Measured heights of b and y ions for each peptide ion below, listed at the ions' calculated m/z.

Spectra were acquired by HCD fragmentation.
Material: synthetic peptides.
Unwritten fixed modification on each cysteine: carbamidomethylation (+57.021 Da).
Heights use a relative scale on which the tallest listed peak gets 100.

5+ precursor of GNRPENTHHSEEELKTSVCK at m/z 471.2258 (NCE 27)
906.42	8 [b(8)+]
815.86	18 [b(14)++]
759.32	29 [b(13)++]
723.85	32 [y(12)++]
722.39	9 [y(6)+]
694.80	14 [b(12)++]
675.65	21 [y(17)+++]
668.31	8 [b(6)+]
655.32	24 [y(11)++]
643.30	15 [y(16)+++]
630.28	12 [b(11)++]
611.80	9 [y(10)++]
600.28	62 [y(15)+++]
594.29	100 [y(5)+]
565.76	13 [b(10)++]
562.27	42 [y(14)+++]
554.27	28 [b(5)+]
547.28	36 [y(9)++]
544.24	7 [b(14)+++]
528.59	47 [y(13)+++]
522.24	9 [b(9)++]
506.55	14 [b(13)+++]
493.24	52 [y(4)+]
482.90	14 [y(12)+++]
482.76	17 [y(8)++]
463.54	9 [b(12)+++]
437.21	10 [y(11)+++]
420.52	15 [b(11)+++]
418.24	38 [y(7)++]
408.20	9 [y(10)+++]
406.21	19 [y(3)+]
361.70	18 [y(6)++]
328.17	45 [b(3)+]
307.14	34 [y(2)+]
297.65	14 [y(5)++]
277.64	8 [b(5)++]
247.13	5 [y(4)++]
172.07	8 [b(2)+]
164.59	10 [b(3)++]
147.11	17 [y(1)+]

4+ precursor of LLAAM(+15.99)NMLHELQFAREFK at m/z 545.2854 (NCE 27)
976.48	2 [y(16)++]
940.96	7 [y(15)++]
905.44	13 [y(14)++]
831.92	20 [y(13)++]
774.90	2 [y(12)++]
709.38	10 [y(11)++]
689.02	17 [y(17)+++]
652.84	10 [y(10)++]
651.32	100 [y(16)+++]
630.33	14 [b(6)+]
627.64	30 [y(15)+++]
603.96	16 [y(14)+++]
435.56	2 [y(10)+++]
298.21	2 [b(3)+]
294.18	5 [y(2)+]
227.18	20 [b(2)+]
147.11	3 [y(1)+]

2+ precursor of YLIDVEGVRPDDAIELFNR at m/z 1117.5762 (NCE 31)
1945.99	2 [b(17)+]
1798.92	3 [b(16)+]
1685.84	13 [b(15)+]
1556.80	6 [b(14)+]
1443.71	2 [b(13)+]
1372.67	43 [b(12)+]
1257.65	35 [b(11)+]
1189.58	26 [y(10)+]
1045.57	14 [b(9)+]
979.50	7 [y(17)++]
977.51	41 [y(8)+]
922.96	3 [y(16)++]
889.47	2 [b(8)+]
865.45	100 [y(15)++]
862.48	70 [y(7)+]
815.91	2 [y(14)++]
791.44	3 [y(6)+]
790.40	2 [b(7)+]
751.39	50 [y(13)++]
733.38	1 [b(6)+]
722.88	3 [y(12)++]
722.36	2 [b(13)++]
678.36	6 [y(5)+]
673.35	4 [y(11)++]
604.33	4 [b(5)+]
549.31	28 [y(4)+]
505.27	8 [b(4)+]
436.23	4 [y(3)+]
390.24	2 [b(3)+]
289.16	5 [y(2)+]
277.15	20 [b(2)+]
175.12	22 [y(1)+]

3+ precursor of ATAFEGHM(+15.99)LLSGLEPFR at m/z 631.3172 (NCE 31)
1178.62	6 [y(10)+]
1031.59	16 [y(9)+]
974.44	18 [b(9)+]
918.50	24 [y(8)+]
860.43	50 [y(15)++]
824.91	33 [y(14)++]
805.42	100 [y(7)+]
751.38	13 [y(13)++]
718.39	43 [y(6)+]
686.86	19 [y(12)++]
661.37	11 [y(5)+]
658.34	9 [y(11)++]
548.28	32 [y(4)+]
516.30	11 [y(9)++]
419.24	52 [y(3)+]
210.12	5 [y(3)++]
175.12	20 [y(1)+]
173.09	44 [b(2)+]

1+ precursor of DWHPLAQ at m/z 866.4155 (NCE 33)
751.39	2 [y(6)+]
720.35	9 [b(6)+]
649.31	12 [b(5)+]
565.31	8 [y(5)+]
536.23	4 [b(4)+]
439.17	100 [b(3)+]
428.25	63 [y(4)+]
331.20	5 [y(3)+]
302.11	1 [b(2)+]
218.11	32 [y(2)+]
147.08	17 [y(1)+]

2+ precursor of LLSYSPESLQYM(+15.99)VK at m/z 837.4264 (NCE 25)
1560.76	1 [y(13)+]
1527.74	1 [b(13)+]
1447.68	26 [y(12)+]
1428.67	1 [b(12)+]
1360.65	12 [y(11)+]
1281.64	1 [b(11)+]
1197.58	43 [y(10)+]
1118.57	1 [b(10)+]
1110.55	100 [y(9)+]
1013.50	4 [y(8)+]
990.51	1 [b(9)+]
884.45	10 [y(7)+]
877.43	1 [b(8)+]
797.42	6 [y(6)+]
790.40	1 [b(7)+]
780.88	4 [y(13)++]
724.34	11 [y(12)++]
684.34	10 [y(5)+]
680.83	3 [y(11)++]
661.36	1 [b(6)+]
599.29	24 [y(10)++]
564.30	15 [b(5)+]
556.28	28 [y(4)+]
555.78	41 [y(9)++]
507.25	1 [y(8)++]
477.27	3 [b(4)+]
393.22	7 [y(3)+]
314.21	24 [b(3)+]
246.18	4 [y(2)+]
227.18	35 [b(2)+]
147.11	4 [y(1)+]

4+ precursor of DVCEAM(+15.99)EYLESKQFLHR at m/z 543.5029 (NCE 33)
1044.56	20 [y(8)+]
915.52	26 [y(7)+]
851.29	8 [b(7)+]
834.41	42 [y(13)++]
828.48	16 [y(6)+]
798.90	20 [y(12)++]
725.38	57 [y(11)++]
722.25	7 [b(6)+]
700.39	68 [y(5)+]
660.86	54 [y(10)++]
652.97	17 [y(15)+++]
579.32	100 [y(9)++]
575.21	19 [b(5)+]
572.33	48 [y(4)+]
532.93	8 [y(12)+++]
522.78	51 [y(8)++]
504.18	8 [b(4)+]
458.26	62 [y(7)++]
425.26	27 [y(3)+]
414.75	13 [y(6)++]
375.13	14 [b(3)+]
312.18	35 [y(2)+]
215.10	38 [b(2)+]
175.12	70 [y(1)+]

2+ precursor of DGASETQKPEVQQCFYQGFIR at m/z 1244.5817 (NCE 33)
1927.95	2 [y(15)+]
1799.89	7 [y(14)+]
1671.79	100 [y(13)+]
1574.74	6 [y(12)+]
1445.70	11 [y(11)+]
1398.65	1 [b(13)+]
1346.63	19 [y(10)+]
1270.59	2 [b(12)+]
1218.57	15 [y(9)+]
1142.53	2 [b(11)+]
1123.04	1 [y(18)++]
1090.51	12 [y(8)+]
1043.46	3 [b(10)+]
1015.00	4 [y(16)++]
930.48	8 [y(7)+]
914.42	3 [b(9)+]
900.45	15 [y(14)++]
836.40	7 [y(13)++]
817.37	6 [b(8)+]
783.41	11 [y(6)+]
689.27	10 [b(7)+]
620.35	12 [y(5)+]
561.22	17 [b(6)+]
492.29	17 [y(4)+]
460.17	12 [b(5)+]
435.27	3 [y(3)+]
331.12	11 [b(4)+]
288.20	5 [y(2)+]
244.09	16 [b(3)+]
175.12	17 [y(1)+]
173.06	7 [b(2)+]

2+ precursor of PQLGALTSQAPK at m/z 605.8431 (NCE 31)
1113.63	5 [y(11)+]
985.57	50 [y(10)+]
967.52	4 [b(10)+]
896.48	1 [b(9)+]
872.48	38 [y(9)+]
815.46	7 [y(8)+]
768.43	1 [b(8)+]
744.43	13 [y(7)+]
681.39	2 [b(7)+]
631.34	15 [y(6)+]
580.35	4 [b(6)+]
557.32	2 [y(11)++]
530.29	8 [y(5)+]
493.29	1 [y(10)++]
467.26	6 [b(5)+]
443.26	2 [y(4)+]
396.22	5 [b(4)+]
372.72	1 [y(7)++]
339.20	27 [b(3)+]
315.20	8 [y(3)+]
244.17	30 [y(2)+]
226.12	100 [b(2)+]
147.11	3 [y(1)+]

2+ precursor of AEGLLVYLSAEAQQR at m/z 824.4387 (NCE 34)
1447.79	3 [y(13)+]
1390.77	1 [y(12)+]
1277.68	25 [y(11)+]
1164.60	52 [y(10)+]
1146.60	2 [b(11)+]
1065.53	100 [y(9)+]
902.47	47 [y(8)+]
859.49	1 [b(8)+]
789.38	58 [y(7)+]
746.41	2 [b(7)+]
702.35	19 [y(6)+]
631.32	12 [y(5)+]
583.34	5 [b(6)+]
502.27	23 [y(4)+]
484.28	15 [b(5)+]
431.24	7 [y(3)+]
371.19	33 [b(4)+]
303.18	5 [y(2)+]
258.11	63 [b(3)+]
201.09	20 [b(2)+]
175.12	12 [y(1)+]

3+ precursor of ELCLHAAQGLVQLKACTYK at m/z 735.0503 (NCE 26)
1433.76	4 [b(13)+]
1320.67	6 [b(12)+]
1192.61	21 [b(11)+]
1110.60	14 [y(9)+]
1093.55	28 [b(10)+]
1011.53	32 [y(8)+]
981.01	31 [y(17)++]
980.46	18 [b(9)+]
947.49	6 [b(17)++]
923.44	8 [b(8)+]
900.99	36 [y(16)++]
883.47	35 [y(7)+]
844.45	100 [y(15)++]
816.95	9 [b(15)++]
795.38	7 [b(7)+]
775.92	58 [y(14)++]
770.39	40 [y(6)+]
740.40	36 [y(13)++]
724.34	12 [b(6)+]
717.38	9 [b(13)++]
704.88	8 [y(12)++]
660.84	10 [b(12)++]
653.31	18 [b(5)+]
642.29	28 [y(5)+]
640.86	9 [y(11)++]
612.34	3 [y(10)++]
596.81	9 [b(11)++]
571.25	4 [y(4)+]
555.80	15 [y(9)++]
547.28	16 [b(10)++]
516.25	3 [b(4)+]
506.27	14 [y(8)++]
490.73	18 [b(9)++]
442.24	8 [y(7)++]
403.16	29 [b(3)+]
385.70	3 [y(6)++]
310.18	4 [y(2)+]
243.13	7 [b(2)+]
147.11	11 [y(1)+]

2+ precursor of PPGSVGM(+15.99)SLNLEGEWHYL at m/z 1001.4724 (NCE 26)
1570.72	14 [b(15)+]
1384.64	16 [b(14)+]
1360.65	5 [y(11)+]
1198.58	8 [b(12)+]
956.45	5 [b(10)+]
952.95	15 [y(17)++]
935.93	64 [b(17)++]
854.39	100 [b(16)++]
804.37	13 [y(6)+]
618.30	8 [y(4)+]
432.22	16 [y(3)+]
295.17	5 [y(2)+]